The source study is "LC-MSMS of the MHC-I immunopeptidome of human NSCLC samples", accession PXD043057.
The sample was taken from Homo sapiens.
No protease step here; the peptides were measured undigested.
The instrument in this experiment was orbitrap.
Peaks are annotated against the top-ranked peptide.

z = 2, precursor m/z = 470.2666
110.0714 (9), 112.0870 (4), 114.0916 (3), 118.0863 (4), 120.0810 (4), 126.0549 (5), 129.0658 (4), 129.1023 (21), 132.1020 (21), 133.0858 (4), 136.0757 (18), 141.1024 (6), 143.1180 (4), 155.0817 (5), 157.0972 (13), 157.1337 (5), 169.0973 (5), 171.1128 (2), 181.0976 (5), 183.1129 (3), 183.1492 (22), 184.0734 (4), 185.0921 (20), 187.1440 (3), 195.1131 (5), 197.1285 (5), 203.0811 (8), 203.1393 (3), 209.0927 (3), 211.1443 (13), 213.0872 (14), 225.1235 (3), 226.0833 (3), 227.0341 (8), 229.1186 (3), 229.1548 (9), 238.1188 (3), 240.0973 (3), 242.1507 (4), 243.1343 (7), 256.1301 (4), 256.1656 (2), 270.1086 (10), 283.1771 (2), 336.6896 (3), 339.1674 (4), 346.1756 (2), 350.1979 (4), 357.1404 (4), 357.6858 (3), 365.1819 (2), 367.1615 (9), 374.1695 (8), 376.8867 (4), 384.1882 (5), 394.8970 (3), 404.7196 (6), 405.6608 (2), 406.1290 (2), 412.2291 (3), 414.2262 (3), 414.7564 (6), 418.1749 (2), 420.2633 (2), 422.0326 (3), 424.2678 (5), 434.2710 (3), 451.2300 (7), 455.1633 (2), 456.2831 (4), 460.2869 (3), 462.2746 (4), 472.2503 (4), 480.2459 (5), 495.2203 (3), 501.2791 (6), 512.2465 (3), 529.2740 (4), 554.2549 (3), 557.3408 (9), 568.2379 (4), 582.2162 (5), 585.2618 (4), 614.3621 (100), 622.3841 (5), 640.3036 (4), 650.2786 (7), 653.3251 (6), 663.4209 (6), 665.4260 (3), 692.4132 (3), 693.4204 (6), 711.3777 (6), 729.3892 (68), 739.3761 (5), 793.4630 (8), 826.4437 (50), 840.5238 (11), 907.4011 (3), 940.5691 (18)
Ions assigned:
132.10,y1
203.14,y2
460.29,y4
557.34,y5
614.36,y6
729.39,y7
826.44,y8
211.14,b2
480.25,b5
404.72,b8^2
114.09,y1-H2O
711.38,y7-H2O
365.18,b4-H2O
183.15,a2
238.12,int(GPT-H2O)
256.13,int(GPT)
270.11,int(PDG)
367.16,int(PDGP)
412.23,int(GPTR)
112.09,immonium R-NH3
Candidates:
  IPDGPTRAL | high, 99%
Formula: C41H70N12O13; Calculated monoisotopic mass: 938.5185 Da; Intensity explained: 44%; Bond coverage: 7 of 8; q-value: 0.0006; Protein's organism: Homo sapiens; Neutral mass: 938.519 Da; Order not shown by the fragments: T6-R7